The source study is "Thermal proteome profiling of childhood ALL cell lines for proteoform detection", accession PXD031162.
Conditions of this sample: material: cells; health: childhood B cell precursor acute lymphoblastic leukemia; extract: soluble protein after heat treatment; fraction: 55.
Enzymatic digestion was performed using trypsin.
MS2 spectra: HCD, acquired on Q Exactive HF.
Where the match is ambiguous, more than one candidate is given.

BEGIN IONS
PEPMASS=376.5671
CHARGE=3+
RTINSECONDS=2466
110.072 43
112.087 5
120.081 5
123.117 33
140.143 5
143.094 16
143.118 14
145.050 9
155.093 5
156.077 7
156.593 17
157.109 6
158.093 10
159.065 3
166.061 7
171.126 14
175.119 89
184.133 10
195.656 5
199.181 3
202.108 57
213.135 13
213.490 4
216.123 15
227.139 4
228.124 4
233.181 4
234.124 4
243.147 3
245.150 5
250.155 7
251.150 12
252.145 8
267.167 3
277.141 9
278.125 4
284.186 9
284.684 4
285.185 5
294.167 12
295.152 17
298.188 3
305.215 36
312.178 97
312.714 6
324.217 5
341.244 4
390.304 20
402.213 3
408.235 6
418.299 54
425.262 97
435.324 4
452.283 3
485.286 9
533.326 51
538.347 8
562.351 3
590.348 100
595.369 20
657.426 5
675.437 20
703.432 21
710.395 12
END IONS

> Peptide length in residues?
The peptide has 7 residues.

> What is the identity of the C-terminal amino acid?
That is arginine (R).

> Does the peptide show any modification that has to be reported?
Yes, specifically a TMTpro tag on the N-terminus.

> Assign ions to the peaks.
175.119 = y(1) +R, 312.178 = y(2) +H, 156.593 = y(2)^2, 425.262 = y(3) +I, 213.135 = y(3)^2, 538.347 = y(4) +L, 595.369 = y(5) +G, 298.188 = y(5)^2, 710.395 = y(6) +D, 418.299 = b(1) +[+304.2071]-L, 533.326 = b(2) +D, 590.348 = b(3) +G, 703.432 = b(4) +L, 157.109 = y(1)-H2O, 158.093 = y(1)-NH3, 294.167 = y(2)-H2O, 295.152 = y(2)-NH3, 408.235 = y(3)-NH3, 390.304 = a(1), 562.351 = a(3), 675.437 = a(4), 251.150 = IH internal, 110.072 = imm. H, 112.087 = imm. R-NH3, 305.215 = whole tag

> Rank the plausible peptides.
  [+304.2071]-LDGLIHR	0.99

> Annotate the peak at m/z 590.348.
The ion b(3) accounts for m/z 590.348: the first 3 residues (LDG), charge 1+.

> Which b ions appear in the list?
b1, b2, b3 and b4.